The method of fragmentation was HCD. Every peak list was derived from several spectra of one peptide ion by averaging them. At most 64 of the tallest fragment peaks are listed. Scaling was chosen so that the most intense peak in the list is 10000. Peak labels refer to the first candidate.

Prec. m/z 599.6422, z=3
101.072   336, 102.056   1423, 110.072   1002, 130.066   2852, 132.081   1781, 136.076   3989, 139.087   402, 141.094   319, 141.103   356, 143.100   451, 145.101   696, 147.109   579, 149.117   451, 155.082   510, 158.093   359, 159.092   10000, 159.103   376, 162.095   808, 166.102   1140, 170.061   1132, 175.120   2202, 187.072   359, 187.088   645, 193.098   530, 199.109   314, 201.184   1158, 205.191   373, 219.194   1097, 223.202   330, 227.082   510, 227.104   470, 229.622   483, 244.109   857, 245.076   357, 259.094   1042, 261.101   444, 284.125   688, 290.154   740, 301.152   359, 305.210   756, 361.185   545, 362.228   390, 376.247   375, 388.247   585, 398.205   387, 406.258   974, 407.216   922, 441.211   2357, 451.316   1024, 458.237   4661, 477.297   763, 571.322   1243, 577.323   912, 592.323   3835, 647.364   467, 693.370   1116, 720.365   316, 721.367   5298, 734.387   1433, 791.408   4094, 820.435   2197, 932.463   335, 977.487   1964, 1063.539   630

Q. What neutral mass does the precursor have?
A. 1795.905 Da, which is the difference m/z − 1.00728 multiplied by 3.

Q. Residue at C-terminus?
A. Arginine, i.e. R.

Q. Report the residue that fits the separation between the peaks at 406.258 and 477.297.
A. They sit 71.039 apart, and that matches alanine (A) (residue mass 71.037).

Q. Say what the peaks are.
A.
175.120	y1 +R
361.185	y3 +GE
458.237	y4 +P
229.622	y4++
571.322	y5 +L
734.387	y6 +Y
791.408	y7 +G
977.487	y8 +W
406.258	b1 +[iTRAQ8plex]-T
477.297	b2 +A
592.323	b3 +D
721.367	b4 +E
820.435	b5 +V
1063.539	b7 +WG
158.093	y1-NH3
441.211	y4-NH3
693.370	a4
155.082	int(PG)
187.072	int(AD)
244.109	int(WG)
245.076	int(DE)
284.125	int(PGE)
102.056	imm. E
136.076	imm. Y
159.092	imm. W
305.210	tag ion

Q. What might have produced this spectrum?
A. [iTRAQ8plex]-TADEVWGYLPGER (confidence 99%)

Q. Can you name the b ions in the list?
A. b1, b2, b3, b4, b5 and b7.

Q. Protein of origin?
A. Isoleucine--tRNA ligase (ileS, P00956), residues 770 to 782.

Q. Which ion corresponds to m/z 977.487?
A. The ion at m/z 977.487 is y8, corresponding to the last 8 residues (WGYLPGER), charge 1+.

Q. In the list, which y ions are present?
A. y1, y3, y4, y5, y6, y7 and y8.